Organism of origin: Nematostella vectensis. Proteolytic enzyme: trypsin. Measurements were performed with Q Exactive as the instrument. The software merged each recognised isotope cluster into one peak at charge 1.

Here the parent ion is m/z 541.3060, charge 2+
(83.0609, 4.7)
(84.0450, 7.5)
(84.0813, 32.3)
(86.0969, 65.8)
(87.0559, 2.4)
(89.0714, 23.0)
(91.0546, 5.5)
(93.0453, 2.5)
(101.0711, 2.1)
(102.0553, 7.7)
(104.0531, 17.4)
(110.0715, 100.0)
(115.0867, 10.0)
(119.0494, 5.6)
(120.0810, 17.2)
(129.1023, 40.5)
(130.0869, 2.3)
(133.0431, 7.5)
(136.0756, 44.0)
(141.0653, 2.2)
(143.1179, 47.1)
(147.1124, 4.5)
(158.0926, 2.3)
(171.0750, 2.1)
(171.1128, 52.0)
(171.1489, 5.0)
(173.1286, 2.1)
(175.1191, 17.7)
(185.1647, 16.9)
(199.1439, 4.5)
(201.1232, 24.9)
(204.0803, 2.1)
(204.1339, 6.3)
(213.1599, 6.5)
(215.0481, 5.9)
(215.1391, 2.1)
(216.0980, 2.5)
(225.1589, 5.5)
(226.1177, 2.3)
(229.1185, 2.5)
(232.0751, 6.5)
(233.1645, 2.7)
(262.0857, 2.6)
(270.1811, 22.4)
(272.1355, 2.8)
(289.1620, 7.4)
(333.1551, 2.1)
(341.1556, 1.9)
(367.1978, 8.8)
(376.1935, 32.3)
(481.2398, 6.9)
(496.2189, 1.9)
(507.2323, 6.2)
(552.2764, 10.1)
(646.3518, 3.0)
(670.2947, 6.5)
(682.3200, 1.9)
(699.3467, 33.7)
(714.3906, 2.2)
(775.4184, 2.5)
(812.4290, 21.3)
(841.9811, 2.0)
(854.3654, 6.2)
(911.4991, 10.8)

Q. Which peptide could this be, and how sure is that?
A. AVVLFANYGK
Match confidence: firm
Other contenders: n/a

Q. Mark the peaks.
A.
K-NH3 immonium	84.0813
L/I immonium	86.0969
N immonium	87.0559
F immonium	120.0810
y1-H2O	129.1023
y1-NH3	130.0869
Y immonium	136.0756
a2	143.1179
y1	147.1124
b2	171.1128
internal-VV-CO	171.1489
internal-VL-CO	185.1647
internal-VV	199.1439
y2	204.1339
internal-VL	213.1599
b3	270.1811
internal-FAN	333.1551
y3	367.1978
y4	481.2398
internal-FANY	496.2189
y5	552.2764
y6-NH3	682.3200
y6	699.3467
y7	812.4290
y8	911.4991

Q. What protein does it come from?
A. TIR domain-containing protein (NEMVEDRAFT_v1g243976, A7SAI7), residues 269 to 278.

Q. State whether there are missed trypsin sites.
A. None.